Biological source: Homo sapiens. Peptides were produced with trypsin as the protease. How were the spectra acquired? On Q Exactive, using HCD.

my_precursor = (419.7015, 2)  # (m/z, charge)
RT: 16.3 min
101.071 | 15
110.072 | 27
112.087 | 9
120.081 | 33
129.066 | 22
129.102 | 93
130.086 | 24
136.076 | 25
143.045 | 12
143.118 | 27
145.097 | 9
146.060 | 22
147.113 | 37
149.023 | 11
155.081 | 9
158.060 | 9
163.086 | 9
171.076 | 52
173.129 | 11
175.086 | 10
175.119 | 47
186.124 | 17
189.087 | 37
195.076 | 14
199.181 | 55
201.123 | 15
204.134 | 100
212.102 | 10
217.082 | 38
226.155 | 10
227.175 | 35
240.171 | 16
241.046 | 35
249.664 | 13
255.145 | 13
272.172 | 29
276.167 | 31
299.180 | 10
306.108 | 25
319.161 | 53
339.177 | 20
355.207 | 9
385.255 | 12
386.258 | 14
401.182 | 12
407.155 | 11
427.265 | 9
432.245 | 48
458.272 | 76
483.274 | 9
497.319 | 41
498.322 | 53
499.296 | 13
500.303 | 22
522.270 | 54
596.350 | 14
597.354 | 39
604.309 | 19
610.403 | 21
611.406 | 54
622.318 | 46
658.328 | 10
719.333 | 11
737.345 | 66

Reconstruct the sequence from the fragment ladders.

Since the precursor at m/z 419.7015 has charge 2+, its neutral mass is 837.388 Da.

Starting from water plus a proton (19.018), the y series reads from the C-terminus:
y1 147.113: +128.095 = K
y2 204.134: +57.021 = G
y3 319.161: +115.027 = D
y4 432.245: +113.084 = L/I
y5 622.318: +190.073 = W(+3.99)
y6 737.345: +115.027 = D
What remains between the final y ion and the whole peptide (MH+)? 101.05 = T

Take a proton (1.007) as the start and read the b series from the N-terminus:
b2 217.082: +216.075 = possibly D + T, or E + S
b3 407.155: +190.073 = W(+3.99)

The peptide assignment is TDW[Trp->Kynurenin]LDGK, for which the calculated mass is 837.387 Da. The ladders do not distinguish L from I.

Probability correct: 0.90
Peak assignments: 129.10 is y_1-H2O | 130.09 is y_1-NH3 | 147.11 is y_1 | 186.12 is y_2-H2O | 189.09 is a_2 | 204.13 is y_2 | 217.08 is b_2 | 319.16 is y_3 | 407.16 is b_3 | 432.25 is y_4 | 604.31 is y_5-H2O | 622.32 is y_5 | 719.33 is y_6-H2O | 737.35 is y_6